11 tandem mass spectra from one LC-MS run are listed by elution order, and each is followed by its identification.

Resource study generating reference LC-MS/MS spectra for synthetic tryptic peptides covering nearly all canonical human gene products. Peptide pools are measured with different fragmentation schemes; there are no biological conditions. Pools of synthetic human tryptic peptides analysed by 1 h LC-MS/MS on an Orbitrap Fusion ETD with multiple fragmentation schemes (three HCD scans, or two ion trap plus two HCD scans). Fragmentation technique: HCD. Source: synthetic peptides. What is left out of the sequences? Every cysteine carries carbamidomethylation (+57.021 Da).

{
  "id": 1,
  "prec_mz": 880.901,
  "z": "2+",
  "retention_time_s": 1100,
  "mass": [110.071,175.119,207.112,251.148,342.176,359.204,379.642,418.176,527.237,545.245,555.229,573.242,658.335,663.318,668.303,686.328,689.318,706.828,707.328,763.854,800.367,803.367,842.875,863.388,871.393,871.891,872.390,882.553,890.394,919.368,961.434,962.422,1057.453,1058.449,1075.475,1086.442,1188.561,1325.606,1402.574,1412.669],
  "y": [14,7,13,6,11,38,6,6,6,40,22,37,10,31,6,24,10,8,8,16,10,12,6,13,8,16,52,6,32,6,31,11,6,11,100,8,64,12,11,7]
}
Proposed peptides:
* SFNSHINASNNSEPSR | very strong
Molecular formula: C71H109N25O28
Fragment assignments:
110.071,immonium H
175.119,y1
207.112,a2
251.148,int HI
342.176,y3-NH3
359.204,y3
418.176,b4-H2O
545.245,a5
555.229,b5-H2O
573.242,b5
658.335,a6
663.318,y12(2+)
668.303,b6-H2O
686.328,b6
689.318,y6
706.828,y13(2+)
707.328,y13(2+) isotope
763.854,y14(2+)
800.367,b7
803.367,y7
871.393,b8
871.891,p-H2O(2+)
872.390,p-NH3(2+)
890.394,y8
961.434,y9
1057.453,y10-H2O
1058.449,y10-NH3
1075.475,y10
1188.561,y11
1325.606,y12
1402.574,b13
1412.669,y13

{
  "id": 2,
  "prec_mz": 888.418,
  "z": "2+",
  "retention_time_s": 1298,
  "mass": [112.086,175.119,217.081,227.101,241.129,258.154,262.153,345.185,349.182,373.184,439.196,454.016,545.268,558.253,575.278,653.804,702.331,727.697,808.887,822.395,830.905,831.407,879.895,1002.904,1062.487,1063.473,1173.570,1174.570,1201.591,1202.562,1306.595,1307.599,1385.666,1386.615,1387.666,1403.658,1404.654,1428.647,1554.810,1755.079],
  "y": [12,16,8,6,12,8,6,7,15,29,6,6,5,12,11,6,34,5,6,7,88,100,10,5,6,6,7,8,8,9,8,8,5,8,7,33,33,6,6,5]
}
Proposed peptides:
* DTRPPFTNSGQPESSR | very strong
Molecular formula: C73H114N24O28
Fragment assignments:
112.086,immonium R-NH3
175.119,y1
217.081,b2
227.101,int PE
258.154,int TR
262.153,y2
345.185,a3
349.182,y3
373.184,b3
558.253,y5-NH3
575.278,y5
653.804,y12(2+)
702.331,y13(2+)
822.395,y15-NH3(2+)
830.905,y15(2+)
831.407,y15(2+) isotope
879.895,p-NH3(2+)
1062.487,y10
1306.595,y12
1307.599,y12 isotope
1386.615,y13-NH3
1403.658,y13
1404.654,y13 isotope

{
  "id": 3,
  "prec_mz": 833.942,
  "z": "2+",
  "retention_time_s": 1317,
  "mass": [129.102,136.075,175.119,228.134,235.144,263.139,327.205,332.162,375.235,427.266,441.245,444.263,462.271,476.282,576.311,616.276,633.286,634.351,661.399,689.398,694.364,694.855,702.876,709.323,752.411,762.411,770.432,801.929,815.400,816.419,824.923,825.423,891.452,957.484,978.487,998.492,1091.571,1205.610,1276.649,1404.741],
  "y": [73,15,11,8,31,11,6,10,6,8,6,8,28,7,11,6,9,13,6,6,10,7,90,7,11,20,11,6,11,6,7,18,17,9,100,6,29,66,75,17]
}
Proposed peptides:
* YVKANISEQSATTVR | very strong
Molecular formula: C71H119N21O25
Fragment assignments:
136.075,immonium Y
175.119,y1
228.134,int NI
235.144,a2
263.139,b2
375.235,y3
427.266,int KANI
444.263,b4-H2O
462.271,b4
476.282,y4
576.311,b5
634.351,y6
661.399,a6
689.398,b6
694.364,y13-NH3(2+)
702.876,y13(2+)
752.411,y14(2+)
762.411,y7
825.423,p-NH3(2+)
891.452,y8
978.487,y9
1091.571,y10
1205.610,y11
1276.649,y12
1404.741,y13

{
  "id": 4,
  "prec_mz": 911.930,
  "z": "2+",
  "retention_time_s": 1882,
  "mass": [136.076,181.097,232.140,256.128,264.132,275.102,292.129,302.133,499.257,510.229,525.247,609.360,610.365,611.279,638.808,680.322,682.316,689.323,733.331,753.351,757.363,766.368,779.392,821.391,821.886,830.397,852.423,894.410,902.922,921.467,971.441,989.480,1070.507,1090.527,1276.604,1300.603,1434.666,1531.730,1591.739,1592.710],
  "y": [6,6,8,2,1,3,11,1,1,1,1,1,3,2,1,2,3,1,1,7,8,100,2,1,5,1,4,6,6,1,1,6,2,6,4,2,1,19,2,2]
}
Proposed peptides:
* YQPGTWTHVAATYDGR | very strong
Molecular formula: C82H115N23O25
Fragment assignments:
136.076,immonium Y
232.140,y2
256.128,int PGT
264.132,a2
275.102,b2-NH3
292.129,b2
510.229,y4
611.279,y5
638.808,y11(2+)
680.322,y12-H2O(2+)
682.316,y6
733.331,b6
753.351,y7
757.363,y14-H2O(2+)
766.368,y14(2+)
821.391,y15-H2O(2+)
821.886,y15-NH3(2+)
830.397,y15(2+)
852.423,y8
902.922,p-H2O(2+)
971.441,b8
989.480,y9
1070.507,b9
1090.527,y10
1276.604,y11
1434.666,y13
1531.730,y14

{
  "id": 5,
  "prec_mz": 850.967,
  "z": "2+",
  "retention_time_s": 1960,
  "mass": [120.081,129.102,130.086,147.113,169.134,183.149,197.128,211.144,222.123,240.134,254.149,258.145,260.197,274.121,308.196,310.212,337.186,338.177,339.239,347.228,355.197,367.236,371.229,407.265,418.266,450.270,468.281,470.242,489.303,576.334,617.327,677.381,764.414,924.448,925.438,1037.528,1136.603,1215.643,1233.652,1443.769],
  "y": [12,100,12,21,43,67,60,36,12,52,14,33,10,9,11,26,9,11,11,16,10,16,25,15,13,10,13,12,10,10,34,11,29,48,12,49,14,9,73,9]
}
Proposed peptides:
* EKPLPVICSTSAASLK | very strong
Molecular formula: C74H129N19O24S
Fragment assignments:
129.102,y1-H2O
130.086,y1-NH3
147.113,y1
169.134,int PV-CO
183.149,int PL-CO
197.128,int PV
211.144,int PL
240.134,b2-H2O
258.145,b2
260.197,y2
274.121,int IC
308.196,int PLP
310.212,int LPV
337.186,b3-H2O
339.239,int KPL
347.228,y3
355.197,b3
407.265,int PLPV
418.266,y4
450.270,b4-H2O
468.281,b4
470.242,int PVIC
489.303,y5
576.334,y6
617.327,y12(2+)
677.381,y7
764.414,y8
924.448,y9
1037.528,y10
1136.603,y11
1215.643,y12-H2O
1233.652,y12

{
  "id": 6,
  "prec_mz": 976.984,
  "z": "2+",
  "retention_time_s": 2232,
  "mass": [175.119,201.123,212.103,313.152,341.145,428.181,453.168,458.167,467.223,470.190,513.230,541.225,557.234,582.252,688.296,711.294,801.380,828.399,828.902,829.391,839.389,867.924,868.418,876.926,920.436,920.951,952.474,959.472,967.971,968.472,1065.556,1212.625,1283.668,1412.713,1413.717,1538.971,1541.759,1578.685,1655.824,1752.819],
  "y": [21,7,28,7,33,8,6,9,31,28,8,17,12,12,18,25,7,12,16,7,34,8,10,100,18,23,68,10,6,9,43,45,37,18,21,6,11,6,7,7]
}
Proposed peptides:
* LSPNEEAFILKEDYER | very strong
Molecular formula: C87H133N21O30
Fragment assignments:
175.119,y1
201.123,b2
212.103,int PN
341.145,int PNE
467.223,y3
470.190,int PNEE
541.225,int PNEEA
582.252,y4
688.296,int PNEEAF
711.294,y5
828.399,y13(2+)
828.902,y13(2+) isotope
839.389,y6
867.924,y14-H2O(2+)
868.418,y14-NH3(2+)
876.926,y14(2+)
920.436,y15(2+)
952.474,y7
967.971,p-H2O(2+)
968.472,p-NH3(2+)
1065.556,y8
1212.625,y9
1283.668,y10
1412.713,y11
1413.717,y11 isotope
1541.759,y12

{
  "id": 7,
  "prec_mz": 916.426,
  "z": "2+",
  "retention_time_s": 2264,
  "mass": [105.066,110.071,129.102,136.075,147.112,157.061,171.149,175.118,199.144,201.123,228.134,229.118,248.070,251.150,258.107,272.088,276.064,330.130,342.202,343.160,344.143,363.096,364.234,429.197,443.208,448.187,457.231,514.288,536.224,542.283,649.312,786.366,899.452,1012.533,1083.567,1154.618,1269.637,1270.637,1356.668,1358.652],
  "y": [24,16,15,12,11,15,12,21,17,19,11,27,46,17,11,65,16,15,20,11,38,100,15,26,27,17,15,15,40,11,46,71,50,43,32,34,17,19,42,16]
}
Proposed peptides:
* SCDISDAALLHLSNCR | very strong
Molecular formula: C73H122N24O27S2
Fragment assignments:
110.071,immonium H
175.118,y1
201.123,int IS
229.118,int DI
248.070,b2
251.150,int LH
258.107,int DAA
276.064,int CD
363.096,b3
364.234,int LLH
536.224,y4
542.283,y9(2+)
649.312,y5
786.366,y6
899.452,y7
1012.533,y8
1083.567,y9
1154.618,y10
1269.637,y11
1270.637,y11 isotope
1356.668,y12

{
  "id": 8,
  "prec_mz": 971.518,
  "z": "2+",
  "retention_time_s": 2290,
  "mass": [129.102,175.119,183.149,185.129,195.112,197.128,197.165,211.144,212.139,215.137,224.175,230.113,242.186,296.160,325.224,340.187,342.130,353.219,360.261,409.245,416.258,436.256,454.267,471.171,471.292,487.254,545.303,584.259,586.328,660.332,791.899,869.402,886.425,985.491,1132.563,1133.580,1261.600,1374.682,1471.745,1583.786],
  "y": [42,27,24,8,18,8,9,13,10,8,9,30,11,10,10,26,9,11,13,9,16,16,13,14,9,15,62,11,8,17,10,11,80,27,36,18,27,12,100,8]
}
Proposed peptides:
* KLTQPIEFVPEDEIQR | very strong
Molecular formula: C87H140N22O28
Fragment assignments:
175.119,y1
183.149,int PI-CO
197.128,int VP
211.144,int PI
215.137,int LT
224.175,b2-H2O
230.113,int TQ
242.186,b2
325.224,b3-H2O
340.187,int PIE
342.130,int PED
416.258,y3
454.267,b4-NH3
471.171,int PEDE
471.292,b4
487.254,int PIEF
545.303,y4
584.259,int PEDEI
660.332,y5
791.899,y13-NH3(2+)
869.402,y7-NH3
886.425,y7
985.491,y8
1132.563,y9
1261.600,y10
1374.682,y11
1471.745,y12

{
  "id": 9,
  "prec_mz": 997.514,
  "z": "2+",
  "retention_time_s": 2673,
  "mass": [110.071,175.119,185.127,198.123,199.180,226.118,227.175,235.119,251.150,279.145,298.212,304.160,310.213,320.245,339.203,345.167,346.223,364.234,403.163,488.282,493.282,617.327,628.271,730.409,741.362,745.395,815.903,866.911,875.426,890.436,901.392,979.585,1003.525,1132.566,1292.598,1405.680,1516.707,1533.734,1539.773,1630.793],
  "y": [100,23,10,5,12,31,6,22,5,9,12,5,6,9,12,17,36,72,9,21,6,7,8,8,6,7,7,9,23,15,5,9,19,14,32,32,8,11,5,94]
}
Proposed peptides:
* LIHPQLCELCIEALER | very strong
Molecular formula: C86H144N24O26S2
Fragment assignments:
110.071,immonium H
175.119,y1
185.127,int AL
198.123,int PQ-CO
199.180,a2
226.118,int PQ
227.175,b2
235.119,int HP
251.150,int IH
304.160,y2
339.203,int PQL
346.223,b3-H2O
364.234,b3
403.163,int LCE
488.282,y4
617.327,y5
730.409,y6
741.362,int PQLCEL
815.903,y13(2+)
875.426,y14-H2O(2+)
890.436,y7
1003.525,y8
1132.566,y9
1292.598,y10
1405.680,y11
1516.707,y12-NH3
1533.734,y12
1630.793,y13

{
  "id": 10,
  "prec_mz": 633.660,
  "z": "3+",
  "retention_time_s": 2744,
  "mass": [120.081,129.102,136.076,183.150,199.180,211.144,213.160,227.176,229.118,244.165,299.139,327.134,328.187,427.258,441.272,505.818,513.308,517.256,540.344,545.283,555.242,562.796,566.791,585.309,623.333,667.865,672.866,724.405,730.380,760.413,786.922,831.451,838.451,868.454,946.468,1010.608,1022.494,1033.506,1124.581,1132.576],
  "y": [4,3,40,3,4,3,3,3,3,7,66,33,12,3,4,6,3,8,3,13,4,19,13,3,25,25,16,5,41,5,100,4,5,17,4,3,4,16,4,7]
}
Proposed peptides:
* YYLDVLVSDASKPSWR | very strong
Molecular formula: C88H131N21O26
Fragment assignments:
136.076,immonium Y
213.160,int VL
229.118,int LD
299.139,a2
327.134,b2
328.187,y5-H2O(2+)
427.258,int DVLV
441.272,int LDVL
517.256,y9(2+)
545.283,y4
555.242,b4
566.791,y10(2+)
623.333,y11(2+)
672.866,y12(2+)
730.380,y13(2+)
760.413,y6
786.922,y14(2+)
831.451,y7
868.454,y15(2+)
946.468,y8
1033.506,y9
1132.576,y10

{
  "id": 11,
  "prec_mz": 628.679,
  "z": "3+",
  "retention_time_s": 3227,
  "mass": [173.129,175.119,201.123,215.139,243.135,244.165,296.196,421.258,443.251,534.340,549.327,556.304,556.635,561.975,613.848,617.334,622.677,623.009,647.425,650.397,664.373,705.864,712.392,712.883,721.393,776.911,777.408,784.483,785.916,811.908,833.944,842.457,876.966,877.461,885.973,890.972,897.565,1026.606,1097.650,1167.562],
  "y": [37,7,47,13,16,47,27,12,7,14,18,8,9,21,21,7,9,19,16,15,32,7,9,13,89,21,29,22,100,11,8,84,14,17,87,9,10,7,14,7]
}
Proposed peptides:
* LSLENTEAELHLLFVR | very strong
Molecular formula: C85H138N22O26
Fragment assignments:
173.129,a2
175.119,y1
201.123,b2
215.139,int LE-CO
243.135,int LE
296.196,b3-H2O
421.258,y3
443.251,b4
534.340,y4
549.327,y9(2+)
561.975,y14(3+)
613.848,y10(2+)
622.677,p-H2O(3+)
623.009,p-NH3(3+)
647.425,y5
664.373,y11(2+)
712.392,y12-H2O(2+)
712.883,y12-NH3(2+)
721.393,y12(2+)
776.911,y13-H2O(2+)
777.408,y13-NH3(2+)
784.483,y6
785.916,y13(2+)
833.944,y14-NH3(2+)
842.457,y14(2+)
876.966,y15-H2O(2+)
877.461,y15-NH3(2+)
885.973,y15(2+)
897.565,y7
1026.606,y8
1097.650,y9